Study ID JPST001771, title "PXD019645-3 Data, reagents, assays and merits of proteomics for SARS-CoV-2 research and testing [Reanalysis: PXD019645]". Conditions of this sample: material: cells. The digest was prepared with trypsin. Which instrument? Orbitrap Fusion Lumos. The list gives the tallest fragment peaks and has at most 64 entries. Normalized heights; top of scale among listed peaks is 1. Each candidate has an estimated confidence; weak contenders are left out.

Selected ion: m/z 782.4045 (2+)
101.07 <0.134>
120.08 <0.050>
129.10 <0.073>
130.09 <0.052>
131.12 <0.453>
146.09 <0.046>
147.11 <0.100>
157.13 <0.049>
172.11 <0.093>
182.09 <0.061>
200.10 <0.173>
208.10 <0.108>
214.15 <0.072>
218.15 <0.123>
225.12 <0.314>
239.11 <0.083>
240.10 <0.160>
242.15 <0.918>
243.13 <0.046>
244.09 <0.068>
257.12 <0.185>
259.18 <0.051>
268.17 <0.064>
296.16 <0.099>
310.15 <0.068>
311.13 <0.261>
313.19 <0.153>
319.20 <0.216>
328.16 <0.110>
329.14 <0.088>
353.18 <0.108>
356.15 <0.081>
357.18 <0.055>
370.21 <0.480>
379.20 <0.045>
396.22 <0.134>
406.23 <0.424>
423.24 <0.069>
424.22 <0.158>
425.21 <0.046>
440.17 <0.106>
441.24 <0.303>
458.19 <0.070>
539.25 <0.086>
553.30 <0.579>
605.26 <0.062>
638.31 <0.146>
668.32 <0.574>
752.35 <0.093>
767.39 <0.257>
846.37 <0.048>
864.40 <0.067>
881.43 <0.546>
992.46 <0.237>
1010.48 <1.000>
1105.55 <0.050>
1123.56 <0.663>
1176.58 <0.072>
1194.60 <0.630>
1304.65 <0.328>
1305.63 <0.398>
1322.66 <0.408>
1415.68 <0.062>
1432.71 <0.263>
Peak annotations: y1 (147.11), y2 (218.15), y3 (319.20), y4 (406.23), y5 (553.30), y6 (668.32), y7 (767.39), y8 (881.43), y9 (1010.48), y10 (1123.56), y11 (1194.60), y12 (1322.66), b2 (242.15), b3 (370.21), b4 (441.24), y1-H2O (129.10), y1-NH3 (130.09), y9-H2O (992.46), y10-H2O (1105.55), y11-H2O (1176.58), y12-H2O (1304.65), y12-NH3 (1305.63), y13-H2O (1432.71), b2-NH3 (225.12), b3-NH3 (353.18), b4-H2O (423.24), b4-NH3 (424.22), a2 (214.15), internal-QA-CO (172.11), internal-QA (200.10), internal-EN (244.09), internal-QQ (257.12), internal-QAI (313.19), internal-QQA (328.16), internal-NVD (329.14), internal-IEN (357.18), internal-ENVD (458.19), Q immonium (101.07), F immonium (120.08)
Best hit: IQQAIENVDFSTAK
Posterior probability: 99%
Alternatives: none
Modifications: none; Formula: C68H110N18O24; Measured neutral mass: 1562.794 Da